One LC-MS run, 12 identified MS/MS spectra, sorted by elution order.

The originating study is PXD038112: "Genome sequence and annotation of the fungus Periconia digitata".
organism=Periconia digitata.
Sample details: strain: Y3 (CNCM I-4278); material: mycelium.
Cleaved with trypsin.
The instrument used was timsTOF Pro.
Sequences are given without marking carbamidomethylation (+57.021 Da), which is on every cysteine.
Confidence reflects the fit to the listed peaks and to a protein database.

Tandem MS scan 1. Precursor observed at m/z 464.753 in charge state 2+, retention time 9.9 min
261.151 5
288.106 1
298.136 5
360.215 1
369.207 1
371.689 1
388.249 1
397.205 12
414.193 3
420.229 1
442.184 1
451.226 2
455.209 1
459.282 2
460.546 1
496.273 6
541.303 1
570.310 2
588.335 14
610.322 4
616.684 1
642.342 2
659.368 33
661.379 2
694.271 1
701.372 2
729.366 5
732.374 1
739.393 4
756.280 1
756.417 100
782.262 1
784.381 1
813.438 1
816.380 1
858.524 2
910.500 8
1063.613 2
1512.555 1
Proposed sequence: ATPAEVVNK - very likely
PTMs: none
Backbone bonds with an ion: 4 of 8
Marked peaks:
261.151 5 y2
288.106 1 ?
298.136 5 ?
360.215 1 ?
369.207 1 ?
371.689 1 ?
388.249 1 ?
397.205 12 int. PAEV
414.193 3 ?
420.229 1 y8-18^2
442.184 1 ?
451.226 2 ?
455.209 1 ?
459.282 2 ?
460.546 1 ?
496.273 6 int. PAEVV
541.303 1 ?
570.310 2 ?
588.335 14 y5
610.322 4 int. PAEVVN
616.684 1 ?
642.342 2 y6-17
659.368 33 y6
661.379 2 ?
694.271 1 ?
701.372 2 ?
729.366 5 ?
732.374 1 ?
739.393 4 y7-17
756.280 1 ?
756.417 100 y7
782.262 1 ?
784.381 1 ?
813.438 1 ?
816.380 1 ?
858.524 2 ?
910.500 8 ?
1063.613 2 ?
1512.555 1 ?

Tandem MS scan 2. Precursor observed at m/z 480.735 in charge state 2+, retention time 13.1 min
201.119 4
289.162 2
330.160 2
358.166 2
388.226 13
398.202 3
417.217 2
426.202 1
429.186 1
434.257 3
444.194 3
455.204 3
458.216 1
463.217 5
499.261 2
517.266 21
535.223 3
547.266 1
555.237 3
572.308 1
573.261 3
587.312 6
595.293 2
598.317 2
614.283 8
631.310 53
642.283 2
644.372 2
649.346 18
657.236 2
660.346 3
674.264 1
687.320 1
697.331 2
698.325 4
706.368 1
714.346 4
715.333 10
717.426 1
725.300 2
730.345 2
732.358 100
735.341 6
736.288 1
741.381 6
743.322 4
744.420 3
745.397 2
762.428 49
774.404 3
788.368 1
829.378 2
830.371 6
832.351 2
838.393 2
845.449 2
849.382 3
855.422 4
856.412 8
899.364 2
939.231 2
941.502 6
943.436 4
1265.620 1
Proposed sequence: DLTNEVNR - near certain
PTMs: none
Backbone bonds with an ion: 6 of 7
Marked peaks:
201.119 4 a2
289.162 2 y2
330.160 2 b3
358.166 2 y6-17^2
388.226 13 y3
398.202 3 ?
417.217 2 ?
426.202 1 b4-18
429.186 1 ?
434.257 3 ?
444.194 3 ?
455.204 3 ?
458.216 1 ?
463.217 5 ?
499.261 2 y4-18
517.266 21 y4
535.223 3 ?
547.266 1 ?
555.237 3 b5-18
572.308 1 ?
573.261 3 b5
587.312 6 ?
595.293 2 ?
598.317 2 ?
614.283 8 y5-17
631.310 53 y5
642.283 2 ?
644.372 2 ?
649.346 18 ?
657.236 2 ?
660.346 3 ?
674.264 1 ?
687.320 1 ?
697.331 2 ?
698.325 4 ?
706.368 1 ?
714.346 4 y6-18
715.333 10 y6-17
717.426 1 ?
725.300 2 ?
730.345 2 ?
732.358 100 y6
735.341 6 ?
736.288 1 ?
741.381 6 ?
743.322 4 ?
744.420 3 ?
745.397 2 ?
762.428 49 ?
774.404 3 ?
788.368 1 ?
829.378 2 ?
830.371 6 ?
832.351 2 ?
838.393 2 ?
845.449 2 y7
849.382 3 ?
855.422 4 ?
856.412 8 ?
899.364 2 ?
939.231 2 ?
941.502 6 ?
943.436 4 ?
1265.620 1 ?

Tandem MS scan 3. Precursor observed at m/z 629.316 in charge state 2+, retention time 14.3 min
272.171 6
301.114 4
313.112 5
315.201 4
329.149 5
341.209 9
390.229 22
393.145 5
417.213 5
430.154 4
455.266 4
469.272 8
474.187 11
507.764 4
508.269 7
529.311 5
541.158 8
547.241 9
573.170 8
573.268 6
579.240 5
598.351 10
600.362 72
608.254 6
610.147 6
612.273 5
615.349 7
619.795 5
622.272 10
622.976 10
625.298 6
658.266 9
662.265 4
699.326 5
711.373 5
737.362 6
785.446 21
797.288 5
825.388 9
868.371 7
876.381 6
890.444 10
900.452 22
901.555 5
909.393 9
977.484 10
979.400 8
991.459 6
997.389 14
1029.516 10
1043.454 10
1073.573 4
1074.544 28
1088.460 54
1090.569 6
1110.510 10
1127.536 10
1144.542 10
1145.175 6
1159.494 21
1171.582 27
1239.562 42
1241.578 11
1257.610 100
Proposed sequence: LDEDGQPITAAK - very likely
PTMs: none
Backbone bonds with an ion: 5 of 11
Marked peaks:
272.171 6 ?
301.114 4 ?
313.112 5 ?
315.201 4 ?
329.149 5 ?
341.209 9 ?
390.229 22 y4
393.145 5 ?
417.213 5 ?
430.154 4 ?
455.266 4 ?
469.272 8 ?
474.187 11 ?
507.764 4 ?
508.269 7 ?
529.311 5 ?
541.158 8 ?
547.241 9 ?
573.170 8 ?
573.268 6 ?
579.240 5 ?
598.351 10 ?
600.362 72 y6
608.254 6 ?
610.147 6 ?
612.273 5 ?
615.349 7 ?
619.795 5 ?
622.272 10 ?
622.976 10 ?
625.298 6 ?
658.266 9 b6
662.265 4 ?
699.326 5 ?
711.373 5 ?
737.362 6 ?
785.446 21 y8
797.288 5 ?
825.388 9 ?
868.371 7 ?
876.381 6 ?
890.444 10 ?
900.452 22 ?
901.555 5 ?
909.393 9 ?
977.484 10 ?
979.400 8 ?
991.459 6 ?
997.389 14 ?
1029.516 10 y10
1043.454 10 ?
1073.573 4 ?
1074.544 28 ?
1088.460 54 ?
1090.569 6 ?
1110.510 10 ?
1127.536 10 ?
1144.542 10 y11
1145.175 6 ?
1159.494 21 ?
1171.582 27 ?
1239.562 42 ?
1241.578 11 ?
1257.610 100 ?

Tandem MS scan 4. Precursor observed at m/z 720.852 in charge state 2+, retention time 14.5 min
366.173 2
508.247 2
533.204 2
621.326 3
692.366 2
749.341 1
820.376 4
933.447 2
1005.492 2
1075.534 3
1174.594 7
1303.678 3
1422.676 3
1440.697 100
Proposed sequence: HEVAALADSSVADR - very likely
PTMs: none
Backbone bonds with an ion: 5 of 13
Marked peaks:
366.173 2 b3
508.247 2 b5
533.204 2 ?
621.326 3 b6
692.366 2 b7
749.341 1 y7
820.376 4 y8
933.447 2 y9
1005.492 2 ?
1075.534 3 y11
1174.594 7 y12
1303.678 3 ?
1422.676 3 ?
1440.697 100 p

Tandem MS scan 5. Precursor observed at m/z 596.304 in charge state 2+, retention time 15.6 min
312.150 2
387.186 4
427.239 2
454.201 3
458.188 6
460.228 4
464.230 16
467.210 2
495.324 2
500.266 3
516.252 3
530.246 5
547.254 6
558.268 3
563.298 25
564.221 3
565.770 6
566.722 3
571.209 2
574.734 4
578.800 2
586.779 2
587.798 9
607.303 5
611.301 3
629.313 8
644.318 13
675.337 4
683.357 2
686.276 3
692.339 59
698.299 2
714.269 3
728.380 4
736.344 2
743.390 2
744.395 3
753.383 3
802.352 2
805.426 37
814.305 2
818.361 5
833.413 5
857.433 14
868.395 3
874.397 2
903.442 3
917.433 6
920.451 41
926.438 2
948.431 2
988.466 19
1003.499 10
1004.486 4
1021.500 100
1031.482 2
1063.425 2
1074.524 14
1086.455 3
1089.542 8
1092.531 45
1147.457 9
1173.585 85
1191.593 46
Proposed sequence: VATDLEVSETK - near certain
PTMs: none
Backbone bonds with an ion: 7 of 10
Marked peaks:
312.150 2 ?
387.186 4 b4
427.239 2 ?
454.201 3 ?
458.188 6 ?
460.228 4 ?
464.230 16 y4
467.210 2 ?
495.324 2 ?
500.266 3 b5
516.252 3 ?
530.246 5 ?
547.254 6 ?
558.268 3 ?
563.298 25 y5
564.221 3 ?
565.770 6 ?
566.722 3 ?
571.209 2 ?
574.734 4 ?
578.800 2 ?
586.779 2 ?
587.798 9 p-17^2
607.303 5 ?
611.301 3 b6-18
629.313 8 b6
644.318 13 ?
675.337 4 ?
683.357 2 ?
686.276 3 ?
692.339 59 y6
698.299 2 ?
714.269 3 ?
728.380 4 b7
736.344 2 ?
743.390 2 ?
744.395 3 ?
753.383 3 ?
802.352 2 ?
805.426 37 y7
814.305 2 ?
818.361 5 ?
833.413 5 ?
857.433 14 ?
868.395 3 ?
874.397 2 ?
903.442 3 y8-17
917.433 6 ?
920.451 41 y8
926.438 2 b9-18
948.431 2 ?
988.466 19 ?
1003.499 10 y9-18
1004.486 4 y9-17
1021.500 100 y9
1031.482 2 ?
1063.425 2 ?
1074.524 14 y10-18
1086.455 3 ?
1089.542 8 ?
1092.531 45 y10
1147.457 9 ?
1173.585 85 ?
1191.593 46 ?

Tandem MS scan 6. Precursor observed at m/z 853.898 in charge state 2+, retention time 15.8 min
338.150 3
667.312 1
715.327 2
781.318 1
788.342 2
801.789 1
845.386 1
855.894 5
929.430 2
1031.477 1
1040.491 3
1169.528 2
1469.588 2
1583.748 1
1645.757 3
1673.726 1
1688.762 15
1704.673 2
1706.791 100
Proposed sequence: EHASIEPEVPNEEAR - very likely
PTMs: none
Backbone bonds with an ion: 4 of 14
Marked peaks:
338.150 3 b3
667.312 1 b6
715.327 2 y6
781.318 1 ?
788.342 2 ?
801.789 1 ?
845.386 1 p-17^2
855.894 5 ?
929.430 2 ?
1031.477 1 ?
1040.491 3 y9
1169.528 2 y10
1469.588 2 ?
1583.748 1 ?
1645.757 3 ?
1673.726 1 ?
1688.762 15 ?
1704.673 2 ?
1706.791 100 p

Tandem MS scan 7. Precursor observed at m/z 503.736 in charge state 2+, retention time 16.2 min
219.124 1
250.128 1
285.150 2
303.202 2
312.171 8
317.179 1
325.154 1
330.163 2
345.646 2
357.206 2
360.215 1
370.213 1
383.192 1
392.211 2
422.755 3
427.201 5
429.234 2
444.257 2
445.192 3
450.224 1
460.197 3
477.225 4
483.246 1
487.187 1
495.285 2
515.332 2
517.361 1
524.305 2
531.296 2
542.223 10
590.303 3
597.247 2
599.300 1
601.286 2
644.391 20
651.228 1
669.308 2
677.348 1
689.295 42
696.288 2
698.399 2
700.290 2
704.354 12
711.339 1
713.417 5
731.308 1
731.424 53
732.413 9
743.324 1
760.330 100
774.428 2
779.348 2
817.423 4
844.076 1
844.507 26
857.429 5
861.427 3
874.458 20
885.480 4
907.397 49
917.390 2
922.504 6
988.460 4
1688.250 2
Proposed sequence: VFAFDDHR - near certain
PTMs: none
Backbone bonds with an ion: 6 of 7
Marked peaks:
219.124 1 ?
250.128 1 ?
285.150 2 ?
303.202 2 ?
312.171 8 y2
317.179 1 ?
325.154 1 ?
330.163 2 ?
345.646 2 ?
357.206 2 ?
360.215 1 ?
370.213 1 ?
383.192 1 ?
392.211 2 ?
422.755 3 ?
427.201 5 y3
429.234 2 ?
444.257 2 ?
445.192 3 y7-18^2
450.224 1 ?
460.197 3 ?
477.225 4 ?
483.246 1 ?
487.187 1 ?
495.285 2 ?
515.332 2 ?
517.361 1 ?
524.305 2 ?
531.296 2 ?
542.223 10 y4
590.303 3 ?
597.247 2 ?
599.300 1 ?
601.286 2 ?
644.391 20 ?
651.228 1 ?
669.308 2 ?
677.348 1 ?
689.295 42 y5
696.288 2 ?
698.399 2 ?
700.290 2 ?
704.354 12 ?
711.339 1 ?
713.417 5 ?
731.308 1 ?
731.424 53 ?
732.413 9 ?
743.324 1 ?
760.330 100 y6
774.428 2 ?
779.348 2 ?
817.423 4 ?
844.076 1 ?
844.507 26 ?
857.429 5 ?
861.427 3 ?
874.458 20 ?
885.480 4 ?
907.397 49 y7
917.390 2 ?
922.504 6 ?
988.460 4 ?
1688.250 2 ?

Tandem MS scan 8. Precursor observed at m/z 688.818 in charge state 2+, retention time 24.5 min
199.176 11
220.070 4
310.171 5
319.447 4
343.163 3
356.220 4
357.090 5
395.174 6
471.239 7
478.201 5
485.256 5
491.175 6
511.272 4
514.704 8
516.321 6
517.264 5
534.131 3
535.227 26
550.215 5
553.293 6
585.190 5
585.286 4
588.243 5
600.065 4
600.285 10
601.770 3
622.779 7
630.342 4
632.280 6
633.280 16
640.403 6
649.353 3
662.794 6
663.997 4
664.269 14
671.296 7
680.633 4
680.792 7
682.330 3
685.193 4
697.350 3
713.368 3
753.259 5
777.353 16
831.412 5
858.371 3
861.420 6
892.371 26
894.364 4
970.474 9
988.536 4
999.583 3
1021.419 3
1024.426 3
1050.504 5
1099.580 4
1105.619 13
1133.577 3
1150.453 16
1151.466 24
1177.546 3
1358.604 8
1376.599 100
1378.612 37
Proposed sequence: LLEEDIEEACR - near certain
PTMs: only the fixed ones
Backbone bonds with an ion: 7 of 10
Marked peaks:
199.176 11 ?
220.070 4 ?
310.171 5 ?
319.447 4 ?
343.163 3 ?
356.220 4 b3
357.090 5 ?
395.174 6 ?
471.239 7 ?
478.201 5 ?
485.256 5 b4
491.175 6 ?
511.272 4 ?
514.704 8 ?
516.321 6 ?
517.264 5 ?
534.131 3 ?
535.227 26 y4
550.215 5 ?
553.293 6 ?
585.190 5 ?
585.286 4 ?
588.243 5 ?
600.065 4 ?
600.285 10 b5
601.770 3 ?
622.779 7 ?
630.342 4 ?
632.280 6 y10^2
633.280 16 ?
640.403 6 ?
649.353 3 ?
662.794 6 ?
663.997 4 ?
664.269 14 y5
671.296 7 ?
680.633 4 ?
680.792 7 ?
682.330 3 ?
685.193 4 ?
697.350 3 ?
713.368 3 b6
753.259 5 ?
777.353 16 y6
831.412 5 ?
858.371 3 ?
861.420 6 ?
892.371 26 y7
894.364 4 ?
970.474 9 ?
988.536 4 ?
999.583 3 ?
1021.419 3 y8
1024.426 3 ?
1050.504 5 ?
1099.580 4 ?
1105.619 13 ?
1133.577 3 ?
1150.453 16 y9
1151.466 24 ?
1177.546 3 ?
1358.604 8 ?
1376.599 100 ?
1378.612 37 ?

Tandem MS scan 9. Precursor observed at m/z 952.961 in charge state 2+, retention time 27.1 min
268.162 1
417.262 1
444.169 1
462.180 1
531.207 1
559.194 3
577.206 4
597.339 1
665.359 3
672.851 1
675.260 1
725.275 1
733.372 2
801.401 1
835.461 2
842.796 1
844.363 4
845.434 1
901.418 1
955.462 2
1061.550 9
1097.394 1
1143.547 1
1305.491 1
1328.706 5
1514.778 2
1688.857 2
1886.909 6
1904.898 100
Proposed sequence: TDSSDAPAVNLTESTQIR - very likely; alternatively TDSSADPAVNLTESTQIR - long shot
Two adjacent residues could be the other way round.
PTMs: none
Backbone bonds with an ion: 6 of 17
Marked peaks under the best match:
268.162 1 int. PAV
417.262 1 ?
444.169 1 ?
462.180 1 ?
531.207 1 ?
559.194 3 b6-18
577.206 4 b6
597.339 1 ?
665.359 3 ?
672.851 1 ?
675.260 1 ?
725.275 1 ?
733.372 2 y6
801.401 1 y15^2
835.461 2 ?
842.796 1 ?
844.363 4 b9
845.434 1 ?
901.418 1 ?
955.462 2 ?
1061.550 9 y9
1097.394 1 ?
1143.547 1 ?
1305.491 1 ?
1328.706 5 y12
1514.778 2 y14
1688.857 2 y16
1886.909 6 ?
1904.898 100 p

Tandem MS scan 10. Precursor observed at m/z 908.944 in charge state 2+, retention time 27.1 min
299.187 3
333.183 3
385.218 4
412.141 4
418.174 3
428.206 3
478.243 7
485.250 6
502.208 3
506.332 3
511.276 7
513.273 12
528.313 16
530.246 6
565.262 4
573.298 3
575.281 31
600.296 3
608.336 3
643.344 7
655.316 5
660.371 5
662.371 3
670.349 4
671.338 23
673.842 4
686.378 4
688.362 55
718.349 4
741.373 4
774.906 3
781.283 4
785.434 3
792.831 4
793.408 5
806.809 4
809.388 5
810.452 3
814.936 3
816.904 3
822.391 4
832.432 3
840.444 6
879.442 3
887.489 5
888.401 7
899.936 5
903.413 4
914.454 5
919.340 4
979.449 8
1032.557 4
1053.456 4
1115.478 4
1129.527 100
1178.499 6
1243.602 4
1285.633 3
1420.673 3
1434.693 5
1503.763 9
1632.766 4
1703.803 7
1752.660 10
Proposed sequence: LANEFIPEGCSAPVQGK - near certain
PTMs: only the fixed ones
Backbone bonds with an ion: 9 of 16
Marked peaks:
299.187 3 ?
333.183 3 ?
385.218 4 ?
412.141 4 ?
418.174 3 ?
428.206 3 b4
478.243 7 ?
485.250 6 ?
502.208 3 ?
506.332 3 ?
511.276 7 ?
513.273 12 ?
528.313 16 y5
530.246 6 ?
565.262 4 y11^2
573.298 3 ?
575.281 31 b5
600.296 3 ?
608.336 3 ?
643.344 7 ?
655.316 5 ?
660.371 5 a6
662.371 3 ?
670.349 4 b6-18
671.338 23 b6-17
673.842 4 ?
686.378 4 y7
688.362 55 b6
718.349 4 ?
741.373 4 ?
774.906 3 ?
781.283 4 ?
785.434 3 b7
792.831 4 ?
793.408 5 ?
806.809 4 ?
809.388 5 ?
810.452 3 ?
814.936 3 ?
816.904 3 y15^2
822.391 4 ?
832.432 3 ?
840.444 6 ?
879.442 3 ?
887.489 5 ?
888.401 7 ?
899.936 5 p-18^2
903.413 4 ?
914.454 5 b8
919.340 4 ?
979.449 8 ?
1032.557 4 ?
1053.456 4 ?
1115.478 4 ?
1129.527 100 y11
1178.499 6 ?
1243.602 4 ?
1285.633 3 ?
1420.673 3 ?
1434.693 5 ?
1503.763 9 ?
1632.766 4 y15
1703.803 7 y16
1752.660 10 ?

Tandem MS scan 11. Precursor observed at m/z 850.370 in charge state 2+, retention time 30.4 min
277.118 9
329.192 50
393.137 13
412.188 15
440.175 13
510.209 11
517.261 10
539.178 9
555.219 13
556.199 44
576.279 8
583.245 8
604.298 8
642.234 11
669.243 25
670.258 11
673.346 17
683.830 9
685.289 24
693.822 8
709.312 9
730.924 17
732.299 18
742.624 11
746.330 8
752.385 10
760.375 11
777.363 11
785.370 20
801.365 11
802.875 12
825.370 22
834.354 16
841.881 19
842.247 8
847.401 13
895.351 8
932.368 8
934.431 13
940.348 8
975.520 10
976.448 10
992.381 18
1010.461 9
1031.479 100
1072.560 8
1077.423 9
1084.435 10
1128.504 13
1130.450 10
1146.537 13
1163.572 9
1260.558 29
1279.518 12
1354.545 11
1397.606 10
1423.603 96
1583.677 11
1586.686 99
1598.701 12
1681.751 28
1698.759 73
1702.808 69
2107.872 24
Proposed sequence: (ac)-AYYNDPSSSWSAPGR - near certain
PTMs: acetylation on the N-terminus
Backbone bonds with an ion: 10 of 14
Marked peaks:
277.118 9 b2
329.192 50 y3
393.137 13 int. YND
412.188 15 a3
440.175 13 b3
510.209 11 ?
517.261 10 ?
539.178 9 ?
555.219 13 ?
556.199 44 int. YYND
576.279 8 ?
583.245 8 ?
604.298 8 ?
642.234 11 ?
669.243 25 b5
670.258 11 ?
673.346 17 y6
683.830 9 ?
685.289 24 ?
693.822 8 ?
709.312 9 ?
730.924 17 ?
732.299 18 ?
742.624 11 ?
746.330 8 ?
752.385 10 ?
760.375 11 y7
777.363 11 ?
785.370 20 ?
801.365 11 ?
802.875 12 ?
825.370 22 ?
834.354 16 ?
841.881 19 ?
842.247 8 ?
847.401 13 y8
895.351 8 ?
932.368 8 ?
934.431 13 y9
940.348 8 ?
975.520 10 ?
976.448 10 ?
992.381 18 ?
1010.461 9 ?
1031.479 100 y10
1072.560 8 ?
1077.423 9 ?
1084.435 10 ?
1128.504 13 y11-18
1130.450 10 ?
1146.537 13 y11
1163.572 9 ?
1260.558 29 y12
1279.518 12 ?
1354.545 11 b12-17
1397.606 10 ?
1423.603 96 y13
1583.677 11 ?
1586.686 99 y14
1598.701 12 ?
1681.751 28 ?
1698.759 73 ?
1702.808 69 ?
2107.872 24 ?

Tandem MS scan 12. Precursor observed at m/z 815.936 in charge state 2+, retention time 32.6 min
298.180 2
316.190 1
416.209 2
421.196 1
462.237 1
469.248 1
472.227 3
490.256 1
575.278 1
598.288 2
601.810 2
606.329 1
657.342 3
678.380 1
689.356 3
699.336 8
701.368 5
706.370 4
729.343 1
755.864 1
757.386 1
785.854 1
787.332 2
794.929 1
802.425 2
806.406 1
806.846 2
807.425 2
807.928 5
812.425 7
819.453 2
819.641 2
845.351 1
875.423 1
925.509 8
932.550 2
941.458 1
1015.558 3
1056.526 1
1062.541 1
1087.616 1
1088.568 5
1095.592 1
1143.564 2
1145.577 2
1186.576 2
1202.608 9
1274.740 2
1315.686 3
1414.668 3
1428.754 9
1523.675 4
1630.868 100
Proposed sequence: TTLLNYILTEQHGK - near certain
PTMs: none
Backbone bonds with an ion: 9 of 13
Marked peaks:
298.180 2 b3-18
316.190 1 b3
416.209 2 ?
421.196 1 ?
462.237 1 ?
469.248 1 y4
472.227 3 ?
490.256 1 ?
575.278 1 ?
598.288 2 y5
601.810 2 y10^2
606.329 1 ?
657.342 3 ?
678.380 1 a6
689.356 3 b6-17
699.336 8 y6
701.368 5 ?
706.370 4 b6
729.343 1 ?
755.864 1 ?
757.386 1 ?
785.854 1 ?
787.332 2 ?
794.929 1 ?
802.425 2 b7-17
806.406 1 ?
806.846 2 ?
807.425 2 p-17^2
807.928 5 ?
812.425 7 y7
819.453 2 b7
819.641 2 ?
845.351 1 ?
875.423 1 ?
925.509 8 y8
932.550 2 b8
941.458 1 ?
1015.558 3 b9-18
1056.526 1 ?
1062.541 1 ?
1087.616 1 ?
1088.568 5 y9
1095.592 1 ?
1143.564 2 ?
1145.577 2 ?
1186.576 2 ?
1202.608 9 y10
1274.740 2 ?
1315.686 3 y11
1414.668 3 ?
1428.754 9 y12
1523.675 4 ?
1630.868 100 p